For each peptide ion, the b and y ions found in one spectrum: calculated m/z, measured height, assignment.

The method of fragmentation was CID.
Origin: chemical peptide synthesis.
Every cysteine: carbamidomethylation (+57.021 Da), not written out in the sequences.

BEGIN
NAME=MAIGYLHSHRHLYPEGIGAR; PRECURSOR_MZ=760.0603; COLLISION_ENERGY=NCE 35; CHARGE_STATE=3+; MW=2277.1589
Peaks
316.169 (40) (b3)
350.193 (20) (y7++)
373.190 (20) (b4)
431.725 (10) (y8++)
473.283 (180) (y5)
536.254 (70) (b5)
556.796 (40) (y10++)
583.798 (100) (b10++)
602.326 (60) (y6)
634.847 (180) (y11++)
649.338 (130) (b6)
652.327 (210) (b11++)
699.378 (699) (y7)
703.376 (130) (y12++)
708.870 (420) (b12++)
746.892 (420) (y13++)
786.397 (150) (b7)
790.401 (599) (b13++)
815.422 (669) (y14++)
838.928 (10) (b14++)
862.442 (420) (y8)
871.964 (539) (y15++)
873.429 (190) (b8)
903.449 (120) (b15++)
931.960 (40) (b16++)
953.495 (230) (y16++)
975.526 (180) (y9)
982.006 (999) (y17++)
988.502 (80) (b17++)
1010.488 (60) (b9)
1017.012 (40) (b18++)
1038.548 (410) (y18++)
1052.531 (120) (b19++)
1074.067 (180) (y19++)
1112.585 (70) (y10)
1166.589 (50) (b10)
END

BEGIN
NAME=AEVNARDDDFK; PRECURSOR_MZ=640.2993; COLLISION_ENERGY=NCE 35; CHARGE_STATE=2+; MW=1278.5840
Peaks
201.087 (10) (b2)
294.181 (480) (y2)
409.208 (80) (y3)
490.725 (20) (y8++)
524.235 (80) (y4)
540.259 (200) (y9++)
756.363 (110) (b7)
795.363 (20) (y6)
866.400 (20) (y7)
871.390 (150) (b8)
980.443 (30) (y8)
986.417 (999) (b9)
1079.512 (20) (y9)
1133.486 (120) (b10)
END

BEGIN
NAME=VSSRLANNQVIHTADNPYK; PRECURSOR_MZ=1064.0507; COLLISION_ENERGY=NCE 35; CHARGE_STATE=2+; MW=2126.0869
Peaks
310.176 (20) (y2)
407.229 (160) (y3)
430.241 (30) (b4)
485.757 (30) (b9++)
521.272 (549) (y4)
543.325 (20) (b5)
614.362 (40) (b6)
636.299 (110) (y5)
660.363 (30) (b12++)
707.336 (140) (y6)
710.886 (40) (b13++)
728.405 (50) (b7)
803.918 (80) (b15++)
808.384 (340) (y7)
842.448 (60) (b8)
860.940 (420) (b16++)
909.466 (160) (b17++)
927.484 (130) (y16++)
945.442 (470) (y8)
970.506 (170) (b9)
990.998 (450) (b18++)
1014.516 (40) (y18++)
1058.526 (30) (y9)
1069.575 (120) (b10)
1157.595 (80) (y10)
1182.659 (659) (b11)
1285.654 (40) (y11)
1319.718 (360) (b12)
1399.696 (20) (y12)
1420.766 (90) (b13)
1491.803 (120) (b14)
1513.739 (20) (y13)
1584.776 (10) (y14)
1606.830 (999) (b15)
1697.861 (30) (y15)
1720.873 (240) (b16)
END

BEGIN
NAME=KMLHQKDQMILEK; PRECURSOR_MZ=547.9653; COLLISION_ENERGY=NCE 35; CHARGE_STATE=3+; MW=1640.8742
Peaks
251.665 (10) (y4++)
255.646 (10) (b4++)
260.143 (20) (b2)
276.155 (40) (y2)
319.676 (20) (b5++)
373.227 (40) (b3)
381.215 (20) (y6++)
383.723 (100) (b6++)
389.239 (70) (y3)
438.728 (20) (y7++)
441.237 (80) (b7++)
502.324 (110) (y4)
505.266 (150) (b8++)
510.286 (160) (b4)
566.805 (50) (y9++)
570.786 (40) (b9++)
627.328 (130) (b10++)
633.364 (100) (y5)
635.335 (150) (y10++)
638.344 (50) (b5)
683.870 (130) (b11++)
691.877 (470) (y11++)
748.392 (420) (b12++)
757.397 (999) (y12++)
761.423 (100) (y6)
766.439 (50) (b6)
876.450 (140) (y7)
881.466 (30) (b7)
1004.544 (30) (y8)
END

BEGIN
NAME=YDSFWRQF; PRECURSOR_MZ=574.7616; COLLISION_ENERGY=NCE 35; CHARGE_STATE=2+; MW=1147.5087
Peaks
166.086 (22) (y1)
294.145 (66) (y2)
428.193 (230) (b6++)
492.222 (999) (b7++)
855.378 (220) (b6)
983.437 (165) (b7)
END

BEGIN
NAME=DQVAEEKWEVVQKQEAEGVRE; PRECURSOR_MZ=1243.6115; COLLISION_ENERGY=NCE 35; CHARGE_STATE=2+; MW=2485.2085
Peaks
403.230 (10) (y3)
414.198 (20) (b4)
460.251 (240) (y4)
543.241 (70) (b5)
589.294 (70) (y5)
636.831 (20) (y11++)
660.331 (330) (y6)
672.284 (100) (b6)
686.365 (10) (y12++)
789.374 (250) (y7)
800.378 (40) (b7)
843.926 (60) (y14++)
907.973 (260) (y15++)
917.432 (470) (y8)
972.495 (250) (y16++)
986.458 (250) (b8)
1037.016 (110) (y17++)
1045.527 (569) (y9)
1072.535 (200) (y18++)
1115.500 (210) (b9)
1122.069 (210) (y19++)
1170.085 (230) (b20++)
1173.586 (729) (y10)
1186.098 (999) (y20++)
1214.569 (190) (b10)
1272.654 (829) (y11)
1313.637 (180) (b11)
1371.723 (709) (y12)
1441.696 (120) (b12)
1500.765 (759) (y13)
1569.791 (140) (b13)
1686.845 (999) (y14)
1697.849 (70) (b14)
1814.940 (220) (y15)
1826.892 (140) (b15)
1897.929 (40) (b16)
1943.982 (80) (y16)
END

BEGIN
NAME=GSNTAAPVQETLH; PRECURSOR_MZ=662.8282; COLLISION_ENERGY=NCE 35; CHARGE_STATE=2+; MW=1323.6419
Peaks
360.151 (40) (b4)
370.208 (20) (y3)
431.188 (130) (b5)
499.251 (30) (y4)
502.226 (180) (b6)
590.801 (30) (y11++)
599.278 (10) (b7)
627.310 (50) (y5)
634.318 (20) (y12++)
698.347 (20) (b8)
823.431 (999) (y7)
826.405 (20) (b9)
894.468 (679) (y8)
955.448 (10) (b10)
965.505 (160) (y9)
1066.553 (20) (y10)
1169.580 (20) (b12)
END

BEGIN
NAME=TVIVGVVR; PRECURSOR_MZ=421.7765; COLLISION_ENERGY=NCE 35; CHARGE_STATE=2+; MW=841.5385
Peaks
175.119 (40) (y1)
201.123 (420) (b2)
274.187 (30) (y2)
314.207 (180) (b3)
321.719 (160) (y6++)
371.253 (20) (y7++)
373.256 (50) (y3)
413.276 (390) (b4)
430.277 (330) (y4)
470.297 (20) (b5)
529.346 (310) (y5)
569.366 (20) (b6)
642.430 (999) (y6)
668.434 (20) (b7)
END

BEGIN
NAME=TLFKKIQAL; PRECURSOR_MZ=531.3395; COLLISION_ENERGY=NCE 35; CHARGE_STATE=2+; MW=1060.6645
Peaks
203.139 (60) (y2)
215.139 (240) (b2)
331.198 (30) (y3)
350.739 (20) (y6++)
362.207 (50) (b3)
424.274 (999) (y7++)
430.274 (40) (b7++)
444.282 (20) (y4)
465.792 (130) (b8++)
480.816 (200) (y8++)
490.302 (20) (b4)
572.377 (220) (y5)
618.397 (40) (b5)
700.472 (320) (y6)
731.481 (100) (b6)
847.540 (659) (y7)
859.540 (100) (b7)
930.577 (10) (b8)
END